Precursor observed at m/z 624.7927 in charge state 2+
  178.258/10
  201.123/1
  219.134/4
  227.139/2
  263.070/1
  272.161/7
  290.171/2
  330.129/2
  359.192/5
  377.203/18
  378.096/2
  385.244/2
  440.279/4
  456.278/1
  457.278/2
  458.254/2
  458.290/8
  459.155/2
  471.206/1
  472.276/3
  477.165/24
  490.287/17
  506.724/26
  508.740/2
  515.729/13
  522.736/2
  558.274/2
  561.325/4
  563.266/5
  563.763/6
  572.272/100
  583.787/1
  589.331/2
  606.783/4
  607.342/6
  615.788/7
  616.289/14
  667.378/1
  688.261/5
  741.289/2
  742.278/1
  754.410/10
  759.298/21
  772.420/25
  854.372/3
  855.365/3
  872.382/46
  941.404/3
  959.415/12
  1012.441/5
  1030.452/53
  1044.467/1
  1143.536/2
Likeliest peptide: VDDM(ox)PNALSALS
Assignment confidence: 0.99
Lower-ranked matches: none
PTMs: oxidation on M4
Theoretical neutral mass: 1247.5704 Da
Explained intensity: 57%
Cleavages seen: 8 of 11
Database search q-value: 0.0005
Protein: Hemoglobin subunit alpha (HBA1, P69905)
Position in protein: 74-85
Species: Homo sapiens
Peaks accounted for:
  178.258/10 ?
  201.123/1 y2-H2O
  219.134/4 y2
  227.139/2 ?
  263.070/1 DM(ox) internal
  272.161/7 y3-H2O
  290.171/2 y3
  330.129/2 b3
  359.192/5 y4-H2O
  377.203/18 y4
  378.096/2 DDM(ox) internal
  385.244/2 LSAL internal
  440.279/4 ?
  456.278/1 ?
  457.278/2 ?
  458.254/2 ?
  458.290/8 ?
  459.155/2 b4-H2O
  471.206/1 ?
  472.276/3 y5-H2O
  477.165/24 b4
  490.287/17 y5
  506.724/26 ?
  508.740/2 ?
  515.729/13 ?
  522.736/2 ?
  558.274/2 ?
  561.325/4 y6
  563.266/5 ?
  563.763/6 ?
  572.272/100 ?
  583.787/1 ?
  589.331/2 ?
  606.783/4 ?
  607.342/6 ?
  615.788/7 parent-H2O^2
  616.289/14 ?
  667.378/1 ?
  688.261/5 b6
  741.289/2 b7-H2O
  742.278/1 b7-NH3
  754.410/10 y8-H2O
  759.298/21 b7
  772.420/25 y8
  854.372/3 b8-H2O
  855.365/3 ?
  872.382/46 b8
  941.404/3 b9-H2O
  959.415/12 b9
  1012.441/5 b10-H2O
  1030.452/53 b10
  1044.467/1 ?
  1143.536/2 b11

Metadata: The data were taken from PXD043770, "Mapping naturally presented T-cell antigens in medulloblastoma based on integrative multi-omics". The sample was taken from Homo sapiens. The sample: material: brain tumor tissue; clinical group: medulloblastoma; extract: HLA class I immunoprecipitation (W6/32). Undigested sample; no protease applied. Acquisition details: instrument Orbitrap Fusion Lumos, fragmentation CID.